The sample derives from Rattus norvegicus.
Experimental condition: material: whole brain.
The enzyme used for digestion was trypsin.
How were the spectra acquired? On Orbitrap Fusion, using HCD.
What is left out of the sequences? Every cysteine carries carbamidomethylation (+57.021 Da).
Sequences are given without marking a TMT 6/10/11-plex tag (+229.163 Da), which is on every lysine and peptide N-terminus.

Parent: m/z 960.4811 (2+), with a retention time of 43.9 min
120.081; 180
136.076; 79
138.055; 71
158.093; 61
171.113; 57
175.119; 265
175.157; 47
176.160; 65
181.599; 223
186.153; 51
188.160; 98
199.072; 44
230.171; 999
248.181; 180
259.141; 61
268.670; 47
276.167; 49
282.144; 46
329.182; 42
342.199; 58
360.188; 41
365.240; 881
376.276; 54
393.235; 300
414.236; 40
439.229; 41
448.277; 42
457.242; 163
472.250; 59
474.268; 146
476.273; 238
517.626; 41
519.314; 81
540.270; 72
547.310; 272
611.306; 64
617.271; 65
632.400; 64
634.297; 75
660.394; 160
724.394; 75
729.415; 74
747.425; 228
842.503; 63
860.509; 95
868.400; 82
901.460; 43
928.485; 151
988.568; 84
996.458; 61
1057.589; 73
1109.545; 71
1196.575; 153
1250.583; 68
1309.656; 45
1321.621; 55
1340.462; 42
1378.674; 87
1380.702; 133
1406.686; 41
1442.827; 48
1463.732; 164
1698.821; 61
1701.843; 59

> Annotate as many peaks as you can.
175.119 = y1 +R, 276.167 = y2 +T, 474.268 = y4 +PT, 634.297 = y5 +C, 868.400 = y7 +SF, 996.458 = y8 +Q, 1109.545 = y9 +L, 1196.575 = y10 +S, 1309.656 = y11 +L, 1380.702 = y12 +A, 393.235 = b1 +Y, 540.270 = b2 +M(ox), 611.306 = b3 +A, 724.394 = b4 +L, 158.093 = y1-17, 259.141 = y2-17, 360.188 = y3-17, 457.242 = y4-17, 617.271 = y5-17, 1463.732 = y13-64, 476.273 = b2-64, 547.310 = b3-64, 660.394 = b4-64, 747.425 = b5-64, 860.509 = b6-64, 988.568 = b7-64, 365.240 = a1, 928.485 = p-64^2, 329.182 = int(SLQ), 120.081 = Imm-F, 136.076 = Imm-Y, 230.171 = whole tag

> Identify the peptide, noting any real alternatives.
YM(ox)ALSLQSFCPTTR [firm]